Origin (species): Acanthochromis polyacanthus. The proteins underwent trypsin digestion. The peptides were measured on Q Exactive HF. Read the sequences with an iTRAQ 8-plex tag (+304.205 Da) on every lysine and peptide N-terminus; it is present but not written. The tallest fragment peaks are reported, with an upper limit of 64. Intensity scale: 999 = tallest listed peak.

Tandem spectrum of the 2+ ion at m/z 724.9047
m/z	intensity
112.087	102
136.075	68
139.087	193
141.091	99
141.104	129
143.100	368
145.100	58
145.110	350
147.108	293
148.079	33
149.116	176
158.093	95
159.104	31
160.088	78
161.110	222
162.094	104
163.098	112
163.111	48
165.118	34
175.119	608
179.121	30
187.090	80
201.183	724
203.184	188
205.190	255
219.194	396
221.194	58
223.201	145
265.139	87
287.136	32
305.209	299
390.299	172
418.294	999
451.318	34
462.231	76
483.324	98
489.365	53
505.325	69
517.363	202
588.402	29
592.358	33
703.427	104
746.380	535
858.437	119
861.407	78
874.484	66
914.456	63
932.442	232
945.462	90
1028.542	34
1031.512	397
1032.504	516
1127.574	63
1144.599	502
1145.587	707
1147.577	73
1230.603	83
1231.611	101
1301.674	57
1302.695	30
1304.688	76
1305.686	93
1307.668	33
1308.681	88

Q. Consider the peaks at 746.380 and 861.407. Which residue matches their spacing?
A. Taking the difference yields 115.027, in agreement with aspartate (D), residue mass 115.027.

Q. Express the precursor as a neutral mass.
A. 1447.795 Da, found by subtracting 1.00728 from the m/z and multiplying the difference by 2.

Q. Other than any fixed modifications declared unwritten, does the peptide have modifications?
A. No modifications to list.

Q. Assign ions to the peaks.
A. 175.119 y1, 462.231 y4, 746.380 y7, 861.407 y8, 932.442 y9, 1031.512 y10, 418.294 b1, 517.363 b2, 588.402 b3, 703.427 b4, 158.093 y1-NH3, 287.136 y2-NH3, 390.299 a1, 489.365 a2, 112.087 imm. R-NH3

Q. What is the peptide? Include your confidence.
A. LVADGNISAER (confidence 99%)